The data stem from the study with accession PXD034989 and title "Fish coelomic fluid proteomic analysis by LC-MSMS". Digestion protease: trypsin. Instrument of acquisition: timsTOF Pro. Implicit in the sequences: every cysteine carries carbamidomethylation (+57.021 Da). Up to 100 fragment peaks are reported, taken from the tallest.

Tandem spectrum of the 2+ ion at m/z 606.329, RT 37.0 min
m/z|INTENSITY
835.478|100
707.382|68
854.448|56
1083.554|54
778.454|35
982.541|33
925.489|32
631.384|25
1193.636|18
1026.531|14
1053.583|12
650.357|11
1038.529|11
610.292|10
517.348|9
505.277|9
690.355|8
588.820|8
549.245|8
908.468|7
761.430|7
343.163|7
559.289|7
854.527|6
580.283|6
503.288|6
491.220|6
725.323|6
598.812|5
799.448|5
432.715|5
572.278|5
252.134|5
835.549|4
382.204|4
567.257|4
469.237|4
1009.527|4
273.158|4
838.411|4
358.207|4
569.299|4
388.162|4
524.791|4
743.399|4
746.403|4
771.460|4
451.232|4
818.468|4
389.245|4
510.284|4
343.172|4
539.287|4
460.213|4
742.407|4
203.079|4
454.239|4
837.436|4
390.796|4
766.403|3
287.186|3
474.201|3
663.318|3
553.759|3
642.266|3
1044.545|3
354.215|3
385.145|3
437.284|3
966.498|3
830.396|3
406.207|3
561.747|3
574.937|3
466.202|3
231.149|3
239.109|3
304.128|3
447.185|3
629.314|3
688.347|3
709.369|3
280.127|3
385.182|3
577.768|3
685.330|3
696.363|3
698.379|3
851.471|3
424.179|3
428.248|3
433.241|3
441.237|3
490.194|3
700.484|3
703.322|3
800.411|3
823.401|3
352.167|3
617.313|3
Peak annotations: y3 at 389.245, y4 at 503.288, y5 at 650.357, y6 at 707.382, y7 at 854.448, y8 at 925.489, y9 at 1026.531, y10 at 1083.554, b4 at 358.207, b5 at 505.277, b7 at 709.369, b8 at 823.401, y6-NH3 at 690.355, y7-NH3 at 837.436, y8-NH3 at 908.468, y8-H2O^2 at 454.239, y9-NH3 at 1009.527, int(FGF) at 352.167
Matches:
  KGTAFGFNTLR (prob. 0.99)
Formula: C55H86N16O15
Calculated monoisotopic mass: 1210.6459 Da
Bond coverage: 8 of 10
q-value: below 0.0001
Observed mass: 1210.643 Da
Stretches of unproven order: T9-R11